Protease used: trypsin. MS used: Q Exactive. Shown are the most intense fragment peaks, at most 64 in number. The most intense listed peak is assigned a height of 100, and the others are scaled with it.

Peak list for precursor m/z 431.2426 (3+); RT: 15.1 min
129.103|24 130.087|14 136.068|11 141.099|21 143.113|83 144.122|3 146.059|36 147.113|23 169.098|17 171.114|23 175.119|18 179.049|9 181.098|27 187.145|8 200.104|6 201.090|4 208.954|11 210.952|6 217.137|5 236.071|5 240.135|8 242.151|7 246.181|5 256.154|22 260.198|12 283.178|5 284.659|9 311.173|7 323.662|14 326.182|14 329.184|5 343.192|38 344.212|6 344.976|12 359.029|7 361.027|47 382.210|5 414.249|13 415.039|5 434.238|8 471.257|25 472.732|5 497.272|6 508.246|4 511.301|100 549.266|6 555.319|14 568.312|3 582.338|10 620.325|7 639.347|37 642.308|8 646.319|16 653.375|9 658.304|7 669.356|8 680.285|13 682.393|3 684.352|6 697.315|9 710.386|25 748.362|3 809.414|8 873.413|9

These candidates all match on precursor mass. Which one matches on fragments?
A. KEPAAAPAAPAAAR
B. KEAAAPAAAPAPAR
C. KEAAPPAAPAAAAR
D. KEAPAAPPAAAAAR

The answer is B.

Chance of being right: 0.99
Interpreted peaks: 175.119 y1 | 240.135 b2-H2O | 256.154 y5²⁺ | 284.659 b6²⁺ | 311.173 b3-H2O | 326.182 y3-NH3 | 329.184 b3 | 382.210 b4-H2O | 414.249 y4 | 471.257 b5 | 511.301 y5 | 568.312 b6 | 582.338 y6 | 639.347 b7 | 653.375 y7 | 682.393 a8 | 710.386 b8